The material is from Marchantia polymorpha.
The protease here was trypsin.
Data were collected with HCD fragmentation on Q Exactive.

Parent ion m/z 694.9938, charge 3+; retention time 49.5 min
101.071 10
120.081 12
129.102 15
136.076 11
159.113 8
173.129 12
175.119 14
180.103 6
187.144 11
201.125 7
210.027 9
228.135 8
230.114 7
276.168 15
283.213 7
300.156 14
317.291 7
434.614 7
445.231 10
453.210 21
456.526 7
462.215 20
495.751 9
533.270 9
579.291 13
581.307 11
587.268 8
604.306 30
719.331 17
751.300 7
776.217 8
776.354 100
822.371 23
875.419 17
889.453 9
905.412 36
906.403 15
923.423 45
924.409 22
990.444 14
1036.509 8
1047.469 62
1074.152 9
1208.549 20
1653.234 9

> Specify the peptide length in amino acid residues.
19 residues.

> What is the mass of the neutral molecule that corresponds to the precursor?
Taking the proton mass 1.00728 off the m/z and then multiplying by 3 gives 2081.960 Da.

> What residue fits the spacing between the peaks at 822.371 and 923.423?
Taking the difference yields 101.052, in agreement with threonine (T), residue mass 101.048.

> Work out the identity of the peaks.
  175.119 y1 +R
  276.168 y2 +T
  533.270 y4 +QE
  604.306 y5 +A
  719.331 y6 +D
  776.354 y7 +G
  875.419 y8 +V
  990.444 y9 +D
  1047.469 y10 +G
  579.291 b5
  822.371 b7 +DQ
  923.423 b8 +T
  462.215 b8++
  1036.509 b9 +I
  1208.549 b11 +GD
  905.412 b8-H2O
  906.403 b8-NH3
  453.210 b8-H2O++
  230.114 int. QT
  101.071 immonium Q
  120.081 immonium F

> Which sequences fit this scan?
RSFSTDQTIGDVGDAQETR (confidence 99%)

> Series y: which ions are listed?
y1, y2, y4, y5, y6, y7, y8, y9 and y10.

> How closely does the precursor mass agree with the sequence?
The theoretical m/z is 694.9944, which gives an error of -0.9 ppm.